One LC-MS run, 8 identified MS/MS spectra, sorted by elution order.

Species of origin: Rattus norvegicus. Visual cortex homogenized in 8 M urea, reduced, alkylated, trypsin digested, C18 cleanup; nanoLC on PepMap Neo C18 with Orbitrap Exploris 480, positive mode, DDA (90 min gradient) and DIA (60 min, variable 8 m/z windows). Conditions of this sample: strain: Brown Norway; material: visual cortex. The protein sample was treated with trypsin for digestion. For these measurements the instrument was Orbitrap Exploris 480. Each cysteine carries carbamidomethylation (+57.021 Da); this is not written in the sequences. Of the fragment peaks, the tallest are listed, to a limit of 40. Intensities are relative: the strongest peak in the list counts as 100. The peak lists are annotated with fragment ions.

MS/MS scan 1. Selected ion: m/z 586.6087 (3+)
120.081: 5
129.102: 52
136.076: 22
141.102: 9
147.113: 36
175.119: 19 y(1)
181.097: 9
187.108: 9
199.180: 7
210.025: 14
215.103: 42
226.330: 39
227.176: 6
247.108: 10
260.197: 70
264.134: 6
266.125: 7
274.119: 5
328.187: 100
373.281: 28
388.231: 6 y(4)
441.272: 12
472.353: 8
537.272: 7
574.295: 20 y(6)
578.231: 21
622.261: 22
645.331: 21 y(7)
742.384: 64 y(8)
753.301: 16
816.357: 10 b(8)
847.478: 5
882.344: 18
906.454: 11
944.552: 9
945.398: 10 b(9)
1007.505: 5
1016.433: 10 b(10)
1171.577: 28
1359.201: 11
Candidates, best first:
1) KMAESGPDEAPAGEAAAR | 0.90
Bonds covered: 7 of 17
Organism: Rattus norvegicus
Residues the ladder does not order: K1-D8, G13-E14

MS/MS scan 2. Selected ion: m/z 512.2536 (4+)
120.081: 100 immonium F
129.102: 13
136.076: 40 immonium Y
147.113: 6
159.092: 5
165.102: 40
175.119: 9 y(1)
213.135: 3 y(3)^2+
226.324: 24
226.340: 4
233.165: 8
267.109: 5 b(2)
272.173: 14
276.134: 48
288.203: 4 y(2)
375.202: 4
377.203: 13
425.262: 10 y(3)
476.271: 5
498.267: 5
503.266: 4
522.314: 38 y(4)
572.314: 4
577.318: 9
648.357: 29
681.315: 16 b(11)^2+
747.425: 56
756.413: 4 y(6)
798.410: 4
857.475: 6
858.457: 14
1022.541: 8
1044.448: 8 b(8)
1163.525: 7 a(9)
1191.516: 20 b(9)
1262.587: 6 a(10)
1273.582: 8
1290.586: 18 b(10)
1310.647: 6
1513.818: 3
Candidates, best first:
1) HEEHERPEFVAYPHLR | 0.99
Bonds covered: 9 of 15
Organism: Rattus norvegicus
Residues the ladder does not order: H1-E2, E3-E8

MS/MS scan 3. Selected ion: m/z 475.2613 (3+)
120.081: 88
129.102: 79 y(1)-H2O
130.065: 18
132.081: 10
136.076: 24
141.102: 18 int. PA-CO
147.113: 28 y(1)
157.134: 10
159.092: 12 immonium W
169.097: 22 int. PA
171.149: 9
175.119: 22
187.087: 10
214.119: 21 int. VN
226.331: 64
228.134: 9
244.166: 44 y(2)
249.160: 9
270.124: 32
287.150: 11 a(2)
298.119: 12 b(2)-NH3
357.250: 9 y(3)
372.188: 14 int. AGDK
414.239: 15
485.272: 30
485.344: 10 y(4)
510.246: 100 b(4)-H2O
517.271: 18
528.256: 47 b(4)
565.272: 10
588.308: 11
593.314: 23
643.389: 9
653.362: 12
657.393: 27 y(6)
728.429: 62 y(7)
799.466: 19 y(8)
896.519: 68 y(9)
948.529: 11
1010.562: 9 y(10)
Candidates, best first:
1) QWVNPAAGDKLPK | 0.99
Bonds covered: 9 of 12
Organism: Rattus norvegicus
Residues the ladder does not order: Q1-V3, G8-D9

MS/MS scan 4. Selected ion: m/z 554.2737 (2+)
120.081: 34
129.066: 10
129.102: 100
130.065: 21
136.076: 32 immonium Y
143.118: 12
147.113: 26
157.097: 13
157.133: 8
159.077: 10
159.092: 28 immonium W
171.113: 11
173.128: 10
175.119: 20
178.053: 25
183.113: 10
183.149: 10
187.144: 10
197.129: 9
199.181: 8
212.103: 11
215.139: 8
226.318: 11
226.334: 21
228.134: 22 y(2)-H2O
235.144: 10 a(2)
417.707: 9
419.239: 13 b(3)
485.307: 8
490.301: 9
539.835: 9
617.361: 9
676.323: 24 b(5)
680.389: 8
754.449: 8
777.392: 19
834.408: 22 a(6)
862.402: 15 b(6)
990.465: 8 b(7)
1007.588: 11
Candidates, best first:
1) VYRPCWQV | 0.95
Bonds covered: 4 of 7
Organism: Rattus norvegicus
Residues the ladder does not order: V1-R3, P4-C5

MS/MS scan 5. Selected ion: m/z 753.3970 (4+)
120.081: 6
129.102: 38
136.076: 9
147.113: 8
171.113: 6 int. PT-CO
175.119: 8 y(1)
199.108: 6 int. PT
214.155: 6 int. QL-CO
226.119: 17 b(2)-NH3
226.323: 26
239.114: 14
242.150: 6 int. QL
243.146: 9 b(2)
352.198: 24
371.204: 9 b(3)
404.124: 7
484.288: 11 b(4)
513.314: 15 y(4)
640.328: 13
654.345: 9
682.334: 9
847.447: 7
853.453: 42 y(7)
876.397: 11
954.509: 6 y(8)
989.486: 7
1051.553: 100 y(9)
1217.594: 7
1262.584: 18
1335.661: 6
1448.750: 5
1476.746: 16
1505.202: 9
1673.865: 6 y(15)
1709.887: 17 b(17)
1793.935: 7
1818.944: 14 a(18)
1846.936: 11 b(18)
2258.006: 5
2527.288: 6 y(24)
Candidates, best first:
1) NKQLPSAGADKNLVTGDHIPTPQDLPQR | 0.90
Bonds covered: 11 of 27
Organism: Rattus norvegicus
Residues the ladder does not order: N1-K2, P5-L13, V14-D17, P22-D24, L25-Q27

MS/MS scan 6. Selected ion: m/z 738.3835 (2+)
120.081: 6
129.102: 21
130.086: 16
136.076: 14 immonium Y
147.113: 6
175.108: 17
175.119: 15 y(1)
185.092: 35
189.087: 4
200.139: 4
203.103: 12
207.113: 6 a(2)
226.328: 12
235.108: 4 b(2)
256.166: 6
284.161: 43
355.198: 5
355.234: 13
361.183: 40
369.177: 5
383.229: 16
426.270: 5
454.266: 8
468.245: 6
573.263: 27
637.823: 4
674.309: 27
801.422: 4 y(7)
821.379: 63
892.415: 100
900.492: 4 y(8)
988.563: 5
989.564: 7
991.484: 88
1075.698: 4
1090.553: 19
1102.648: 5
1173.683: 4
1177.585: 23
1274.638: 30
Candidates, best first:
1) YANNLVQLDNGVR | 0.90
Bonds covered: 4 of 12
Organism: Rattus norvegicus
Residues the ladder does not order: Y1-A2, N3-L5, Q7-V12

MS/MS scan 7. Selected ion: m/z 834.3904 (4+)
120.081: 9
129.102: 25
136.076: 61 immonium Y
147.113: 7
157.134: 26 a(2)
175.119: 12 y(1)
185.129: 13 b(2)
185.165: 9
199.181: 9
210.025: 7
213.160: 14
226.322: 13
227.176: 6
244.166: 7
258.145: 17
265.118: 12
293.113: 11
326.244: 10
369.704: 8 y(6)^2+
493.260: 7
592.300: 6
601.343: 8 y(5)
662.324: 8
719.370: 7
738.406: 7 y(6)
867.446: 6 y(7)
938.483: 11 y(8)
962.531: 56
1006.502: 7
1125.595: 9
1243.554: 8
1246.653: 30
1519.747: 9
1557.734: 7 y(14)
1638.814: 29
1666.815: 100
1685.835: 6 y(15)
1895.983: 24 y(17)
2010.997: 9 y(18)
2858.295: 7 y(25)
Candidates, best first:
1) ALYESEENCEVDPIKCTASSLAEHQANLR | 0.90
Bonds covered: 11 of 28
Organism: Rattus norvegicus
Residues the ladder does not order: A1-L2, Y3-E4, S5-V11, P13-I14, C16-L21, Q25-L28

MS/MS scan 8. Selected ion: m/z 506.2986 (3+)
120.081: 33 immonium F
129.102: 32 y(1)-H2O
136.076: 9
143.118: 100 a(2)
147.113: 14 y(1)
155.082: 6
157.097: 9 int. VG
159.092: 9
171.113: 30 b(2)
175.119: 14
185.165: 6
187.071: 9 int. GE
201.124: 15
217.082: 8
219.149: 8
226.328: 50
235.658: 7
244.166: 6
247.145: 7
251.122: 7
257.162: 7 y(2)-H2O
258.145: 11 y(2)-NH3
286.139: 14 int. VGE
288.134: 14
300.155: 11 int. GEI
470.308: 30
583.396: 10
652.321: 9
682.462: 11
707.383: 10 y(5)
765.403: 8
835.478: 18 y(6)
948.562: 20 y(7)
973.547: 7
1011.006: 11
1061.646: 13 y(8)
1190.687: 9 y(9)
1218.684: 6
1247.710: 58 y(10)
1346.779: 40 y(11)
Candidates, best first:
1) GLVGEIIKRFEQK | 0.99
Bonds covered: 8 of 12
Residues the ladder does not order: G1-L2, R9-Q12